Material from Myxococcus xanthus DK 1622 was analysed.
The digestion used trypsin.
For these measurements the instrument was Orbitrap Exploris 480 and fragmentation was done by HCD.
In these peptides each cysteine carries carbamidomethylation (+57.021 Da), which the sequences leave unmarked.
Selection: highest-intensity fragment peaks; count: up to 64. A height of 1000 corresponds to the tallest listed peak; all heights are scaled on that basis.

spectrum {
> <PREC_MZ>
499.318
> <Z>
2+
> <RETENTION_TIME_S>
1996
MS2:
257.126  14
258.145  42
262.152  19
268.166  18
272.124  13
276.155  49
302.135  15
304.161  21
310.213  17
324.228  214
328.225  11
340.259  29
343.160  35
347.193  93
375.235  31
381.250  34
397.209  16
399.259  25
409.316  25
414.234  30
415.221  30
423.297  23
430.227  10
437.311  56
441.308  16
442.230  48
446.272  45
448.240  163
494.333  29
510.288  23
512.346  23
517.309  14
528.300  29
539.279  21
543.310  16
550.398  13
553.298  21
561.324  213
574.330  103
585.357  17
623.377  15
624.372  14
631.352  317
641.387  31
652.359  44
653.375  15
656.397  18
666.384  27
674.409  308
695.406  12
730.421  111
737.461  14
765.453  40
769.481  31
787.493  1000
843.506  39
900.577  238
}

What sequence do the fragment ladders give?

Given a precursor m/z of 499.318 and a charge of 2+, the neutral mass equals 996.621 Da.

The y ladder begins at 19.018 (water plus a proton) and is read from the C-terminus:
y2 276.155: +257.137 = a gap, perhaps E + K, or R + T
y3 347.193: +71.038 = A
y4 448.240: +101.047 = T
y5 561.324: +113.084 = L/I
y6 674.409: +113.085 = L/I
y7 787.493: +113.084 = L/I
y8 900.577: +113.084 = L/I
The gap from the last y ion to the whole peptide (MH+) is 97.05, which corresponds to P

b series read N-terminus first; origin at a proton (1.007):
b(n) 324.228: +323.221 = a stretch of undetermined residues
b(n) 437.311: +113.083 = L/I
b(n) 550.398: +113.087 = L/I

That gives PLLLLTA<257.137>; these steps do not settle the rest. L is written for L/I.

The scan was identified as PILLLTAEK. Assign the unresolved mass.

EK weighs 257.138, for the gap of 257.137.
Whole peptide: calculated 996.622 Da, measured 996.621.

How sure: firm
Explained peaks:
787.49 y7
674.41 y6
900.58 y8
324.23 b3
561.32 y5
448.24 y4
347.19 y3
437.31 b4
276.16 y2
258.15 y2-H2O
769.48 y7-H2O
415.22 int. LTAE
340.26 int. ILL
399.26 int. LLTA
409.32 a4
656.40 y6-H2O
310.21 int. LLT-H2O
543.31 y5-H2O
441.31 int. LLLT
302.14 int. TAE
550.40 b5
328.23 int. LLT
430.23 y4-H2O